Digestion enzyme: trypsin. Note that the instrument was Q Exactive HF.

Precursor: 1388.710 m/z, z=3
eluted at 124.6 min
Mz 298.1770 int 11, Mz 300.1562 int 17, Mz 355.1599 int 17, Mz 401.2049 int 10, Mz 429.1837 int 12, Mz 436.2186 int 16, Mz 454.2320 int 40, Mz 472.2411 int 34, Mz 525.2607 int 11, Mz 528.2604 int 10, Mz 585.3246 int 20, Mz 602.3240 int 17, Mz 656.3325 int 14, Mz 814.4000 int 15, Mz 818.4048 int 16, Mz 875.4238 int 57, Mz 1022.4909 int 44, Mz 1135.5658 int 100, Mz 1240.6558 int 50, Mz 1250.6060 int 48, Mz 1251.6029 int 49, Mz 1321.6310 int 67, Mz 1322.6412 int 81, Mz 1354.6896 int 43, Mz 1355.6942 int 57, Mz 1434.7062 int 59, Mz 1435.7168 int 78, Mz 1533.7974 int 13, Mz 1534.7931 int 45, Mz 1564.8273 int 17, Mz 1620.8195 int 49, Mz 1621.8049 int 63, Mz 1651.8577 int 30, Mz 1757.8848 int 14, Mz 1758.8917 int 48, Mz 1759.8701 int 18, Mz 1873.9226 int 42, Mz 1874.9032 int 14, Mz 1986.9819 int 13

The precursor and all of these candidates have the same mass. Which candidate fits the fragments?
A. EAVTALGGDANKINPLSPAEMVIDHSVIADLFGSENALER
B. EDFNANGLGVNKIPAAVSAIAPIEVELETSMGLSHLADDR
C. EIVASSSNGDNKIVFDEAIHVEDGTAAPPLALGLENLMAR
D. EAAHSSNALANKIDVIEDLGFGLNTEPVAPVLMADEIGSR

A, that is, EAVTALGGDANKINPLSPAEMVIDHSVIADLFGSENALER.

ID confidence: 99%
Labelled peaks:
ion	m/z
int(PLS)	298.1770
b3	300.1562
b4	401.2049
int(PAEM)	429.1837
b5-18	454.2320
b5	472.2411
b6	585.3246
y5	602.3240
b9	814.4000
y7	818.4048
y8	875.4238
y9	1022.4909
y10	1135.5658
b13	1240.6558
y11	1250.6060
y11 isotope	1251.6029
y12	1321.6310
y12 isotope	1322.6412
b14	1354.6896
b14 isotope	1355.6942
y13	1434.7062
y13 isotope	1435.7168
y14	1533.7974
b16	1564.8273
y15	1620.8195
b17	1651.8577
y16	1757.8848
y36-17^2	1873.9226
b39-17^2	1986.9819